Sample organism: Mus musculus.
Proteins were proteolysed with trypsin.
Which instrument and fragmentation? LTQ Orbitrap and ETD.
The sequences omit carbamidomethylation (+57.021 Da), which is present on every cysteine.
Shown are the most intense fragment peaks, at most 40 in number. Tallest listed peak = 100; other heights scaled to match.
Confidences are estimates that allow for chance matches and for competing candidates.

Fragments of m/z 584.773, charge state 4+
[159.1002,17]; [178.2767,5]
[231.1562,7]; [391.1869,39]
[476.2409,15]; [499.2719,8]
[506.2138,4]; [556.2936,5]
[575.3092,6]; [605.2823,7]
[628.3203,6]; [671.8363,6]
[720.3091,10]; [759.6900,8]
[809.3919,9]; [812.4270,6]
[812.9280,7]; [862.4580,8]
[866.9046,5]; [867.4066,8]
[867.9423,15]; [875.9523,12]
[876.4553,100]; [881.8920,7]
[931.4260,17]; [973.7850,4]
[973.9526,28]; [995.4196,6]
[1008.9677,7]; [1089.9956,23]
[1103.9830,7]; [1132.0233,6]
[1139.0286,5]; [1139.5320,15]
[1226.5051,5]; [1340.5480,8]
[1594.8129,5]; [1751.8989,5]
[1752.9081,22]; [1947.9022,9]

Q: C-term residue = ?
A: R, that is, arginine.

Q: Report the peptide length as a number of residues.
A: Residues: 22.

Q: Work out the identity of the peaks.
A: z1 at 159.1002, z4 at 476.2409, z5 at 575.3092, z9²⁺ at 499.2719, z10²⁺ at 556.2936, z12²⁺ at 628.3203, z13²⁺ at 671.8363, z16²⁺ at 809.3919, z17²⁺ at 866.9046, z19²⁺ at 973.9526, c2 at 231.1562, c3 at 391.1869, c4 at 506.2138, c5 at 605.2823, c6 at 720.3091, c9 at 995.4196, c12 at 1226.5051, c13 at 1340.5480, c17²⁺ at 881.8920, c18²⁺ at 931.4260, c21²⁺ at 1089.9956, z19+H at 1947.9022, z17²⁺+i at 867.4066

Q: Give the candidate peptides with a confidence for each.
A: RGCDVDSTSSSGNTALHVAVM(ox)R
Confidence: very strong, 99%
Could also be: none in contention